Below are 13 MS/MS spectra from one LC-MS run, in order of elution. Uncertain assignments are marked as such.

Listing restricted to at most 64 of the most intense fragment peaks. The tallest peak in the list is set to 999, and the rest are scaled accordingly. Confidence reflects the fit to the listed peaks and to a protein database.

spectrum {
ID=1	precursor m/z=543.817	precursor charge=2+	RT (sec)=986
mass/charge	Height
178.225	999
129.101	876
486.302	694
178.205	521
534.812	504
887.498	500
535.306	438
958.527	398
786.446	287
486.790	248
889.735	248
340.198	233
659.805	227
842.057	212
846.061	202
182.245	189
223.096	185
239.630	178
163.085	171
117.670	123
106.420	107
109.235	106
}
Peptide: KATGAATPK[GG]K
Probability: 80%
Other contenders: KATGAATPKK[GG], probability 5%
Interpreted peaks for the leading candidate: 129.101 y1-H2O, 340.198 b4-H2O, 486.302 y3, 534.812 prec-H2O²⁺, 535.306 prec-NH3²⁺, 786.446 y7, 887.498 y8, 958.527 y9

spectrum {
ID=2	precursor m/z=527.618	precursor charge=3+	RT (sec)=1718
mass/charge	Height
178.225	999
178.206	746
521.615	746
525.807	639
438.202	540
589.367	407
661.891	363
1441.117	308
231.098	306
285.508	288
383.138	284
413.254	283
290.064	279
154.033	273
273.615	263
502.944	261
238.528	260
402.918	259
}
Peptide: EESGKPGAHVTVK[GG]K
Probability: 65%
Other contenders: EESGKPGAHVTVKK[GG], probability 25%
Interpreted peaks for the leading candidate: 231.098 a2, 413.254 y6²⁺, 438.202 b9-H2O²⁺, 521.615 prec-H2O³⁺, 525.807 y9²⁺, 589.367 y4, 661.891 y12²⁺

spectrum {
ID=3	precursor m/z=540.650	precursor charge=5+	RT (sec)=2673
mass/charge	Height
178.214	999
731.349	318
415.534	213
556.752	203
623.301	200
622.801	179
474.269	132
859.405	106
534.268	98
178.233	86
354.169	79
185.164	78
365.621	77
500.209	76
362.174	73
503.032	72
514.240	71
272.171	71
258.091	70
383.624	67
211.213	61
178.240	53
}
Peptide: LC[Carbamidomethyl]HK[GG]GEC[Carbamidomethyl]LVDEPC[Carbamidomethyl]KQPC[Carbamidomethyl]TTPR
Probability: 90%
Formula: C109H179N35O37S4; Bonds covered: 7 of 20
Interpreted peaks: 272.171 y2, 415.534 y10³⁺, 474.269 y4, 500.209 b7²⁺, 556.752 b8²⁺, 622.801 y10²⁺, 623.301 y10²⁺+i, 731.349 y6, 859.405 y7

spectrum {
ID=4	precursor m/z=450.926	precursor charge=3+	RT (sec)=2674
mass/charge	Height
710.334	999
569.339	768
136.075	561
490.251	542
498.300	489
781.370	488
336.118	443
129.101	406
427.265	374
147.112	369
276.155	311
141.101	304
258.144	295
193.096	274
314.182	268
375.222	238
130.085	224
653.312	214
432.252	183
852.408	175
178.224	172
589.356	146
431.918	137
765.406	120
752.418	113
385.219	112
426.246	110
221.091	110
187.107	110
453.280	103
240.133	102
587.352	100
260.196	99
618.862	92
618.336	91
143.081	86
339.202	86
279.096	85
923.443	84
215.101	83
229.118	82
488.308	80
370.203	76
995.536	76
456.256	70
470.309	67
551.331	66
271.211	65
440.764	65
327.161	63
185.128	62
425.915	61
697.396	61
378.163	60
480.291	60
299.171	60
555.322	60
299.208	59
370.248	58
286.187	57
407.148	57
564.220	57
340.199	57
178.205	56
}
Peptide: K[GG]IDKYTEVLK
Probability: 90%
Other contenders: KIDK[GG]YTEVLK, probability 10%
Formula: C61H103N15O19; Bonds covered: 7 of 9
Interpreted peaks for the leading candidate: 129.101 y1-H2O, 130.085 y1-NH3, 136.075 immonium Y, 147.112 y1, 260.196 y2, 339.202 b2-NH3, 432.252 y7-NH3²⁺, 440.764 y7²⁺, 488.308 y4, 589.356 y5, 752.418 y6, 995.536 y8

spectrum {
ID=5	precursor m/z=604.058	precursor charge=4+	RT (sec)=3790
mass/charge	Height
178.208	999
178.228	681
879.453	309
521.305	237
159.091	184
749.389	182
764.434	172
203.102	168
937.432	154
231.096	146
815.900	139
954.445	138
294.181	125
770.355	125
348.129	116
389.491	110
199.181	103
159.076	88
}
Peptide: TENDHINLK[GG]VAGQDGSVVQFK
Probability: 50%
Other contenders: TENNDHINLKVAGQDGSVVQFK, probability 40%
Interpreted peaks for the leading candidate: 203.102 a2, 231.096 b2, 294.181 y2, 521.305 y4, 879.453 y8, 937.432 b8

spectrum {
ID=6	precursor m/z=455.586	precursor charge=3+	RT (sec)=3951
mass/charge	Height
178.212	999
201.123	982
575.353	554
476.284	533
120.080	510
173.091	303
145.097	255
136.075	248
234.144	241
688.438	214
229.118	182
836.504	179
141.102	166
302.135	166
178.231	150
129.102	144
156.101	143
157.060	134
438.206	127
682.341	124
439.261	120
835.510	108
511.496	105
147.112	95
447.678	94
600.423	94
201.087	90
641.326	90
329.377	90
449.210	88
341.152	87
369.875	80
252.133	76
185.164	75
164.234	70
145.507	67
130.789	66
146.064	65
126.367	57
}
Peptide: DITAEFLVK[GG]SK
Probability: 99%
Formula: C61H101N15O20; Bonds covered: 7 of 10
Interpreted peaks: 120.080 immonium F, 129.102 y1-H2O, 145.097 int. TA-CO, 147.112 y1, 173.091 int. TA, 201.087 int. AE, 201.123 a2, 229.118 b2, 234.144 y2, 302.135 int. TAE, 476.284 y3, 575.353 y4, 688.438 y5, 835.510 y6

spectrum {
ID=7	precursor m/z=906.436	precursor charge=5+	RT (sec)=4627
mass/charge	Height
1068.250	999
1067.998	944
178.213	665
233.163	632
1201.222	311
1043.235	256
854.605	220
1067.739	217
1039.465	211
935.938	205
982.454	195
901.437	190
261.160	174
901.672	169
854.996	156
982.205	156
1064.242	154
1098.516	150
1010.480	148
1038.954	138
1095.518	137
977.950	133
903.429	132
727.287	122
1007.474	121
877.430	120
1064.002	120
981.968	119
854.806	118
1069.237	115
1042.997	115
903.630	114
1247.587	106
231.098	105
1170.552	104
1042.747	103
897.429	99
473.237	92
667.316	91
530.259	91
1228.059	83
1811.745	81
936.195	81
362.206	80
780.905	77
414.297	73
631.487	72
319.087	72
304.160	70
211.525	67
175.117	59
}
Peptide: FITEIWHPNVDKNGDVC[Carbamidomethyl]ISILHEPGEDK[GG]YGYEKPEER
Probability: 75%
Other contenders: FITEIWHPNVDK[GG]NGDVC[Carbamidomethyl]ISILHEPGEDKYGYEKPEER, probability 10%; anything else, probability 15%
Interpreted peaks for the leading candidate: 175.117 y1, 233.163 a2, 261.160 b2, 304.160 y2, 362.206 b3, 473.237 b4-H2O, 530.259 y4, 1007.474 y8, 1038.954 y16²⁺, 1039.465 y16²⁺+i, 1095.518 y17²⁺, 1170.552 y9, 1201.222 y30³⁺

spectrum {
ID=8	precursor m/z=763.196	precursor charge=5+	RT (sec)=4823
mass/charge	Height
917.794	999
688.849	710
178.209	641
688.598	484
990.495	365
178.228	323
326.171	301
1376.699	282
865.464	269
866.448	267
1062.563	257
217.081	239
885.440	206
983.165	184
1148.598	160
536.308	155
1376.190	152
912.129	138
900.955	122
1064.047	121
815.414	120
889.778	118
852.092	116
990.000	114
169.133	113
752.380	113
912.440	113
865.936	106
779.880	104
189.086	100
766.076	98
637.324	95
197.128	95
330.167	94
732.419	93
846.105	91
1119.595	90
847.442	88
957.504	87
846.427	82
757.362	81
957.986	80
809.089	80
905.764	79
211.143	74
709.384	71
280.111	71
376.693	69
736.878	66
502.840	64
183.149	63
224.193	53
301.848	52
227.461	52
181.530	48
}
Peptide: SELPLDPLPVPTEEGNPLLK[GG]HYRGPAGDATVASEK
Probability: 85%
Other contenders: anything else, probability 15%
Formula: C168H267N45O56; Bonds covered: 11 of 34
Interpreted peaks: 189.086 a2, 217.081 b2, 326.171 int. PLD, 330.167 b3, 536.308 int. PLDPL, 637.324 b6-H2O, 752.380 b7, 779.880 y15²⁺, 847.442 b8-H2O, 865.464 b8, 885.440 y24³⁺, 900.955 y16²⁺, 917.794 y25³⁺, 957.504 y17²⁺, 983.165 y27³⁺, 1062.563 y19²⁺, 1119.595 y20²⁺, 1376.190 y25²⁺, 1376.699 y25²⁺+i

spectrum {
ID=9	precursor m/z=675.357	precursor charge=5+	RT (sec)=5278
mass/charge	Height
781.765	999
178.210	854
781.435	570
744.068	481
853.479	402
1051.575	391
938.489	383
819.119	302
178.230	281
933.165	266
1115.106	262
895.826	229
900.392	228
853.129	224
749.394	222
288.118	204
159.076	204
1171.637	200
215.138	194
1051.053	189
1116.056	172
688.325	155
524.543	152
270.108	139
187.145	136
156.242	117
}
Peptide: TGETGIEETILEGHLGVTK[GG]ELLAFQTSEKK
Probability: 90%
Formula: C147H242N38O52; Bonds covered: 8 of 29
Interpreted peaks: 159.076 b2, 187.145 int. TI-CO, 215.138 int. TI, 270.108 b3-H2O, 288.118 b3, 688.325 b7, 781.435 y20³⁺, 781.765 y20³⁺+i, 819.119 y21³⁺, 895.826 y23³⁺, 900.392 b9-H2O, 938.489 y8, 1051.575 y9, 1115.106 y19²⁺, 1171.637 y20²⁺

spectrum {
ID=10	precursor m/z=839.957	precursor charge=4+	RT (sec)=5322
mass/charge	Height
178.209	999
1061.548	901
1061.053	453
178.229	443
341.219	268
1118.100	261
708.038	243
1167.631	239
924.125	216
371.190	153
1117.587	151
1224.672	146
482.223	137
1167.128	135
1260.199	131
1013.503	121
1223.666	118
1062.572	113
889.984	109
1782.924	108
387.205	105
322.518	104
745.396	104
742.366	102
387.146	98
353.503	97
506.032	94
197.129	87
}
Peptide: QIQELVEAIVLPMNHK[GG]EKFENLGIQPPK
Probability: 35%
Other contenders: QIQELVEAIVLPMNHKEK[GG]FENLGIQPPK, probability 25%; anything else, probability 40%
Interpreted peaks for the leading candidate: 341.219 y3, 371.190 int. IQE, 482.223 b4-NH3, 745.396 y18³⁺, 889.984 y14²⁺, 1061.053 y17²⁺, 1061.548 y17²⁺+i, 1117.587 y18²⁺, 1167.128 y19²⁺, 1167.631 y19²⁺+i, 1223.666 y20²⁺

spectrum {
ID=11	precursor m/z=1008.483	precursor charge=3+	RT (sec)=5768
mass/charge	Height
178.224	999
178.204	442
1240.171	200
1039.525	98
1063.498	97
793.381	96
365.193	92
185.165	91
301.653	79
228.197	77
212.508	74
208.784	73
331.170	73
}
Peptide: QVHPDTGISSK[GG]AMGIM[Oxidation]NSFVNDIFER
Probability: 35%
Other contenders: QVHPDTGISSK[GG]AM[Oxidation]GIMNSFVNDIFER, probability 25%; anything else, probability 40%
Interpreted peaks for the leading candidate: 331.170 y5-H2O²⁺, 365.193 b3, 793.381 y6, 1039.525 y8

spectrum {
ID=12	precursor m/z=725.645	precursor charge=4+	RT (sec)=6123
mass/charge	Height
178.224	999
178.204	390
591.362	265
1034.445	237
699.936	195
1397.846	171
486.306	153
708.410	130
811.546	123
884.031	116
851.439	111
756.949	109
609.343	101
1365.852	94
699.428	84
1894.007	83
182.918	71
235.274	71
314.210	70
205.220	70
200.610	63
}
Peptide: GK[GG]EIDFDDVAAINPELLQLLPLHPK
Probability: 60%
Other contenders: anything else, probability 40%
Interpreted peaks: 591.362 y5, 699.428 y12²⁺, 884.031 y16²⁺, 1034.445 b8, 1397.846 y12

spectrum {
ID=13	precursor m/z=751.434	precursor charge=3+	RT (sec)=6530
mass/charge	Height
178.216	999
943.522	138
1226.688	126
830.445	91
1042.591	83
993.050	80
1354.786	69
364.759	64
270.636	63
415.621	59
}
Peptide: GIVSLSDILQALVLTGGEKK[GG]P
Probability: 45%
Other contenders: GIVSLSDILQALVLTGGEK[GG]KP, probability 45%
Interpreted peaks for the leading candidate: 830.445 y7, 943.522 y8, 1042.591 y9, 1226.688 y11, 1354.786 y12

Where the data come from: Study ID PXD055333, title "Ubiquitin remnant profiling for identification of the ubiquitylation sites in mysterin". The material is from Homo sapiens. Recorded for this sample: strain: HEK293T; material: cells; genotype: mysterin ATPase mutant (K2426A/K2775A) overexpression; extract: K-ε-GG ubiquitin remnant peptide enrichment. Digestion enzyme: trypsin. Instrument = Orbitrap Fusion Lumos; fragmentation = HCD.